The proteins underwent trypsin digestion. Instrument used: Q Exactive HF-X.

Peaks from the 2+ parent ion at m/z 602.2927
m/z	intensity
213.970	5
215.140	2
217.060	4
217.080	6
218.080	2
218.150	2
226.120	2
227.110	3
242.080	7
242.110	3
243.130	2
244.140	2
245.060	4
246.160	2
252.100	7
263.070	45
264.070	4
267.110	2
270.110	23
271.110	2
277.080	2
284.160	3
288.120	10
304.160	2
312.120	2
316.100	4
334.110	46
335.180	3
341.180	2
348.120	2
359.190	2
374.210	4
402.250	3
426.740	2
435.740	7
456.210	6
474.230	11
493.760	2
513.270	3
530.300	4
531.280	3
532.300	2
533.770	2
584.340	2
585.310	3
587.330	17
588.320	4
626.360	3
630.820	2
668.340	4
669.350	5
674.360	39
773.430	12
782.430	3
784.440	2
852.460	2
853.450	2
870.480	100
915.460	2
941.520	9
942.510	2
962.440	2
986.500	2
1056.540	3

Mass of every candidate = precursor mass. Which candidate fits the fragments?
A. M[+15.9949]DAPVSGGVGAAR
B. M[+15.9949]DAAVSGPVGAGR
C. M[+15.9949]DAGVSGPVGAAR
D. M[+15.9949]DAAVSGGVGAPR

Answer: A

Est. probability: 0.99
Assigned peaks:
b2-H2O: 245.060
y2: 246.160
b2: 263.070
b3-CH4SO: 270.110
int(PVS): 284.160
b3-H2O: 316.100
b3: 334.110
int(PVSG): 341.180
y4: 374.210
y10-H2O 2+: 426.740
y10 2+: 435.740
y6-NH3: 513.270
y6: 530.300
y7: 587.330
y8: 674.360
y9: 773.430
y10-H2O: 852.460
y10-NH3: 853.450
y10: 870.480
y11: 941.520
y12: 1056.540